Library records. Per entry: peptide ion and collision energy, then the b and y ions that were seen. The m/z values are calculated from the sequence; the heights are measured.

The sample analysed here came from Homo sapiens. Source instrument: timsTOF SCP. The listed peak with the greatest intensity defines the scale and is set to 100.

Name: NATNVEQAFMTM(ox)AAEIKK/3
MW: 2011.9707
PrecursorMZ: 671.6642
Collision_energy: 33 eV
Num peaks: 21
275.208 68 y2
401.178 90 b4
403.726 100 y7++
454.250 88 y8++
500.246 99 b5
517.334 54 y4
519.770 57 y9++
588.372 49 y5
593.304 7 y10++
659.409 60 y6
692.852 83 y12++
757.373 47 y13++
806.444 74 y7
828.385 61 b8
863.929 57 y15++
907.492 36 y8
914.453 67 y16++
1038.532 26 y9
1185.601 30 y10
1256.638 88 y11
1384.696 51 y12

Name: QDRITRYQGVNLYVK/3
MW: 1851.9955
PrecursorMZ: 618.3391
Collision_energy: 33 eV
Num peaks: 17
246.181 19 y2
368.224 43 y6++
385.717 84 b6++
400.194 5 b3
409.245 31 y3
467.249 54 b7++
522.329 52 y4
542.295 90 y9++
559.789 61 b9++
609.323 14 b10++
614.326 34 b5
666.344 71 b11++
722.886 98 b12++
727.412 73 y12++
792.461 25 y7
804.418 100 b13++
853.952 67 b14++

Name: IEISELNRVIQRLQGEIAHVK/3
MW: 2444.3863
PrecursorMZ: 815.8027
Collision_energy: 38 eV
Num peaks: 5
383.240 55 y3
454.277 100 y4
567.361 76 y5
1032.084 78 b18++
1100.614 92 b19++

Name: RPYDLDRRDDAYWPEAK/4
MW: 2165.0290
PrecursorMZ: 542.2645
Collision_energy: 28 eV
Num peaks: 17
218.150 59 y2
254.161 74 b2
444.245 100 y4
490.230 57 y8++
532.251 48 b4
630.325 34 y5
651.813 92 b10++
687.331 47 b11++
760.362 26 b6
761.358 29 y12++
768.863 83 b12++
793.388 58 y6
861.903 51 b13++
864.425 40 y7
875.413 54 y14++
979.452 46 y8
1094.479 18 y9

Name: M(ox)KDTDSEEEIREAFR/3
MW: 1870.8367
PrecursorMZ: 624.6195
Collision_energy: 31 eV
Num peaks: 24
276.138 44 b2
339.688 40 y5++
391.165 33 b3
393.224 27 y3
396.230 64 y6++
460.751 52 y7++
476.682 21 b8++
492.212 53 b4
522.267 29 y4
525.272 55 y8++
589.794 22 y9++
597.745 16 b10++
607.239 44 b5
633.310 94 y10++
675.796 34 b11++
678.368 15 y5
690.823 42 y11++
694.271 16 b6
741.347 64 y12++
775.836 32 b13++
798.860 100 y13++
823.314 32 b7
849.370 42 b14++
862.908 22 y14++

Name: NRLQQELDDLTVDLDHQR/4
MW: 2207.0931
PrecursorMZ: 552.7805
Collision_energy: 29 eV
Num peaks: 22
256.651 59 b4++
271.151 26 b2
303.178 31 y2
320.680 99 b5++
384.235 44 b3
385.201 38 b6++
440.236 30 y3
492.249 37 y8++
512.294 100 b4
548.791 30 y9++
555.263 22 y4
606.304 44 y10++
640.353 69 b5
663.818 36 y11++
668.347 44 y5
720.360 37 y12++
769.395 63 b6
783.374 24 y6
882.443 7 y7
882.479 15 b7
983.490 22 y8
1112.533 19 b9